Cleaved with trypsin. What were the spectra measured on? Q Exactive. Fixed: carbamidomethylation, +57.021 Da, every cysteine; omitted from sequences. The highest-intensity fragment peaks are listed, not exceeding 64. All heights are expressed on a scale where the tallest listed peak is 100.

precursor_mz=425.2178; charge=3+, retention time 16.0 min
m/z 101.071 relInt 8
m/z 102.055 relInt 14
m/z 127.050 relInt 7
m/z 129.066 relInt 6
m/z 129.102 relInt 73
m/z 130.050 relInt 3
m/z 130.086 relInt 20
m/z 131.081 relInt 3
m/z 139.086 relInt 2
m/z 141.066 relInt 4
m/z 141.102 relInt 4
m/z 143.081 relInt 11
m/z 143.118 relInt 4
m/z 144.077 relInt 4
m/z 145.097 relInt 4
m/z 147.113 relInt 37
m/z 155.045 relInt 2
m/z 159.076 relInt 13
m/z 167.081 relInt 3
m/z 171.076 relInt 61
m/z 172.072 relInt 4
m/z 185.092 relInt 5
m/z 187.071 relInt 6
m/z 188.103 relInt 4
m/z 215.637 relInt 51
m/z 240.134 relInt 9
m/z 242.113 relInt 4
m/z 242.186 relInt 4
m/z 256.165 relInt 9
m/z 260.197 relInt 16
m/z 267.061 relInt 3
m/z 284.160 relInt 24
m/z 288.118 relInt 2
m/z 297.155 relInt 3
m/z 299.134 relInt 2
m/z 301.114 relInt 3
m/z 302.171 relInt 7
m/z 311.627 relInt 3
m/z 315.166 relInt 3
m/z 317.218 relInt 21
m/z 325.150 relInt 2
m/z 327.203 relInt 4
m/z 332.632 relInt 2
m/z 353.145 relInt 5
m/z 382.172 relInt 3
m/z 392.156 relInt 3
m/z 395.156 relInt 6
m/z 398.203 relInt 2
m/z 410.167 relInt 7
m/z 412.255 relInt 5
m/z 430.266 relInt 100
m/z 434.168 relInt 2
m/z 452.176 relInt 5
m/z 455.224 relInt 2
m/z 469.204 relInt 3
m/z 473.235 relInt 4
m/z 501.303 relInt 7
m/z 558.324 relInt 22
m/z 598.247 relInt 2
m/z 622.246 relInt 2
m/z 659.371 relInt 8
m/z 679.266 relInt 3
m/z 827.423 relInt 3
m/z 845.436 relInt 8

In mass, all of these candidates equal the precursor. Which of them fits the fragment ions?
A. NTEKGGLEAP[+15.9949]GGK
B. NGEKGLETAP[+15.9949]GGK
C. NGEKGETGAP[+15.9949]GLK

C.

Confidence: fairly confident
Interpreted peaks: 430.266: y4, 129.102: y1-18, 171.076: P[+15.9949]G internal, 215.637: y4(2+), 147.113: y1, 284.160: P[+15.9949]GL internal, 558.324: y6, 317.218: y3, 130.086: y1-17, 260.197: y2, 102.055: imm E, 159.076: TG internal, 143.081: P[+15.9949]G-28 internal, 845.436: y9, 101.071: GA-28 internal, 659.371: y7, 501.303: y5, 187.071: GE internal, 129.066: GA internal, 412.255: y4-18, 185.092: AP[+15.9949] internal, 141.066: TG-18 internal, 172.072: b2, 242.113: GAP[+15.9949] internal, 144.077: a2, 242.186: y2-18, 297.155: GEK-18 internal, 315.166: GEK internal, 301.114: b3, 469.204: b5-17, 131.081: TG-28 internal, 827.423: y9-18, 299.134: b6-18(2+), 155.045: b2-17, 288.118: GET internal, 598.247: b6-17